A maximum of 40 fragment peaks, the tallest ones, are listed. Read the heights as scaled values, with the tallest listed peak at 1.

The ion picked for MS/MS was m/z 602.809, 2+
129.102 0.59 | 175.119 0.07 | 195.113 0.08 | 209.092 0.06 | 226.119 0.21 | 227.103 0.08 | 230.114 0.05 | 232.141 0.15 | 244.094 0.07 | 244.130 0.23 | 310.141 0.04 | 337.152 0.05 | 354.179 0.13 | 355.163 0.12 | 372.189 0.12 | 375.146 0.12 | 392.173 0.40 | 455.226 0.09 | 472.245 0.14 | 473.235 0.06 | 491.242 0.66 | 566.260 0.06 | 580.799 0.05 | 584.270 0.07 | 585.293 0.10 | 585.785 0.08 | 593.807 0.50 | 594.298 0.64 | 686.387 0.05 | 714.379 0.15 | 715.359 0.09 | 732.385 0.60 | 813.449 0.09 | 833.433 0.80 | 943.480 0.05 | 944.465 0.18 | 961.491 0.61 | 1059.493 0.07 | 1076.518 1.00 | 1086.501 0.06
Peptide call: KDQTQIVC[Carbamidomethyl]GR
Match confidence: 99%
Modified residues: carbamidomethylation on C8
Monoisotopic mass: 1203.6030 Da
Bond coverage: 8 of 9
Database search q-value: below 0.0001
Protein: Uncharacterized protein (KIW84_034425, A0A9D5B563)
Location: 136-145
Species: Pisum sativum
Neutral mass: 1203.603 Da
Stretches of unproven order: Q5-I6
Fragment ions: y(1)+ at 175.119; y(2)+ at 232.141; y(3)+ at 392.173; y(4)+ at 491.242; y(6)+ at 732.385; y(7)+ at 833.433; y(8)+ at 961.491; y(9)+ at 1076.518; b(2)+ at 244.130; b(3)+ at 372.189; b(4)+ at 473.235; b(6)+ at 714.379; b(7)+ at 813.449; y(3)-NH3+ at 375.146; y(6)-NH3+ at 715.359; y(8)-H2O+ at 943.480; y(8)-NH3+ at 944.465; y(8)-H2O++ at 472.245; y(9)-NH3+ at 1059.493; b(2)-H2O+ at 226.119; b(2)-NH3+ at 227.103; b(3)-H2O+ at 354.179; b(3)-NH3+ at 355.163; b(4)-H2O+ at 455.226; b(5)-NH3+ at 584.270; a(6)+ at 686.387; precursor-H2O++ at 593.807; precursor-NH3++ at 594.298; internal QT at 230.114; internal DQ at 244.094

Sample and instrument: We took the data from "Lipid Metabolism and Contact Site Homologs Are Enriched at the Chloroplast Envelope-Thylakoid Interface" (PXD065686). Sampled organism(s): Lathyrus oleraceus. The sample was digested using trypsin. The instrument was Orbitrap Eclipse.